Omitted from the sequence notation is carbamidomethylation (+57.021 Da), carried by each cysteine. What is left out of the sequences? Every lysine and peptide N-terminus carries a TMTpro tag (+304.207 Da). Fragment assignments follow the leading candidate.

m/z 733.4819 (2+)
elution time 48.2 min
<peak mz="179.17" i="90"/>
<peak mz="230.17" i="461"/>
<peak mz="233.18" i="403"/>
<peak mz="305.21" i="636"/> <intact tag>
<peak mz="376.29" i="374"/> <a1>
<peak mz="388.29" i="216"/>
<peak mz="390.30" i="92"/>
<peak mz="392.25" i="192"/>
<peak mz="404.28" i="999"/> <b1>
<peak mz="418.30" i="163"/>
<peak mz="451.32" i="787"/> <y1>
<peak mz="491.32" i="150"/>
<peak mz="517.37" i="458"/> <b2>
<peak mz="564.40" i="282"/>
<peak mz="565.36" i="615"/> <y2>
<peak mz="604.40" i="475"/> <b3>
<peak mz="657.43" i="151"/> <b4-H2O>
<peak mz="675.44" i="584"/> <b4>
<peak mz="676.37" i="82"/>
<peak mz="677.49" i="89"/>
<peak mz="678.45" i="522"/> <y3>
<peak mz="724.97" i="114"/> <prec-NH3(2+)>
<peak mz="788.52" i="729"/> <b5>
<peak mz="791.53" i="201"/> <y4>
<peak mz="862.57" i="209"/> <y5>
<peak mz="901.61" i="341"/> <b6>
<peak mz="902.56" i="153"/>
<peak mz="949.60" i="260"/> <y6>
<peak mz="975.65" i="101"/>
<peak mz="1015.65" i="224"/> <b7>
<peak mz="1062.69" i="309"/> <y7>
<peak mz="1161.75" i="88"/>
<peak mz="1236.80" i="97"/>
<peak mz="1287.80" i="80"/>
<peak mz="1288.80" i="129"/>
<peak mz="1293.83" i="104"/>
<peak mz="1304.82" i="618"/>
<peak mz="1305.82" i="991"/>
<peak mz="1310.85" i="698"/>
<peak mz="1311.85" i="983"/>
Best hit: VLSAIINK
Confidence: near certain, 99%
Close rivals: none in contention
Mods: only the fixed ones; Calculated monoisotopic mass: 1464.9525 Da; Bonds covered: 7 of 7; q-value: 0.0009; From protein: Intron Large complex component GCFC2 (GCFC2, P16383); Protein's organism: Homo sapiens; Neutral mass: 1464.949 Da

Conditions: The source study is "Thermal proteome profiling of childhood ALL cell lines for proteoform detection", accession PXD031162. The analysed material came from Homo sapiens. Experimental condition: material: cells; health: childhood B cell precursor acute lymphoblastic leukemia; extract: soluble protein after heat treatment; fraction: 56. Digestion: trypsin. Instrument: Q Exactive HF, HCD.